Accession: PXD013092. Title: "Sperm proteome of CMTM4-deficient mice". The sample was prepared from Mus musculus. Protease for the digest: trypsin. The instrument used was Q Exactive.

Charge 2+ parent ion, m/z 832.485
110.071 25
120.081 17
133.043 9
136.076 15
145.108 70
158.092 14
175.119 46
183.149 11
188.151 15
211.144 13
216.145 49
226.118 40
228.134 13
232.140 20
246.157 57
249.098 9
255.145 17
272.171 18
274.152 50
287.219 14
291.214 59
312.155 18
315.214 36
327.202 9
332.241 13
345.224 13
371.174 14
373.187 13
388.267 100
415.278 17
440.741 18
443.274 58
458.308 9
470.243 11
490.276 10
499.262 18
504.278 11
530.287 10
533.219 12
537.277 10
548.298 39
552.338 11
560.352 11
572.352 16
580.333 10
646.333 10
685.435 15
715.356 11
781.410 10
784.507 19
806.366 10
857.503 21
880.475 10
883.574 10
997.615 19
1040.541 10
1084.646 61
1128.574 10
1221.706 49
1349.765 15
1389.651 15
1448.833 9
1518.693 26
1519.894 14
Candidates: {"[+144.1021]-AVQHSNVVINLIGR": "very strong"}
Modified residues: an iTRAQ 4-plex tag on the N-terminus | Calculated mass: 1662.9651 Da | Source protein: NADH dehydrogenase [ubiquinone] 1 alpha subcomplex subunit 9, mitochondrial (Ndufa9, Q9DC69) | Protein positions: 119-132 | Taxon: Mus musculus | Measured neutral mass: 1662.955 Da | Order taken from the database: none
Interpreted peaks:
145.11  whole tag
1084.65  y10
443.27  b3
216.15  b1
1221.71  y11
175.12  y1
315.21  b2
110.07  imm. H
232.14  y2
784.51  y7
997.62  y9
440.74  b7^2+
415.28  a3
572.35  y5
1349.77  y12
188.15  a1
685.44  y6
287.22  a2
158.09  y1-NH3
228.13  internal-VQ
345.22  y3
552.34  a4
490.28  b8^2+
883.57  y8
580.33  b4
880.48  b7
781.41  b6
458.31  y4
1448.83  y13
327.20  internal-VIN